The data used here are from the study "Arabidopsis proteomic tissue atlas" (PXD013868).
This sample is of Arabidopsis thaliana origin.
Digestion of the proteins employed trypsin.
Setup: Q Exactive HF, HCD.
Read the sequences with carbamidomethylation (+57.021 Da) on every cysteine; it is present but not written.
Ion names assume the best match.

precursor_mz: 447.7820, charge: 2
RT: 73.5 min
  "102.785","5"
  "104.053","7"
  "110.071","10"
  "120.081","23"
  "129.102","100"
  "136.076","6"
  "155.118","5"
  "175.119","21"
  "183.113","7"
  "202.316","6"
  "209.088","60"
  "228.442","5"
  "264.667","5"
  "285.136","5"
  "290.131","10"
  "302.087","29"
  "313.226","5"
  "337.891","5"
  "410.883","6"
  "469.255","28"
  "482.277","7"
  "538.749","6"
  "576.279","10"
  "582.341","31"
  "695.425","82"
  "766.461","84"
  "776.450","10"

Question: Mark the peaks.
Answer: y1 +R 175.119; y3 +FF 469.255; y4 +L 582.341; y5 +L 695.425; y6 +A 766.461; b3 +KAL 313.226; b2-NH3 183.113; imm. F 120.081

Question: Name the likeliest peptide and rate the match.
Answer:
* KALLFFR | 99%

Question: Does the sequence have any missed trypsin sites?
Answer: 1, located after K1.

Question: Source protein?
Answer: Small ribosomal subunit protein mS81 (rPPR8) (At5g15980, Q8LPF1), residues 269 to 275 (not unique: other genes encoding it, 6).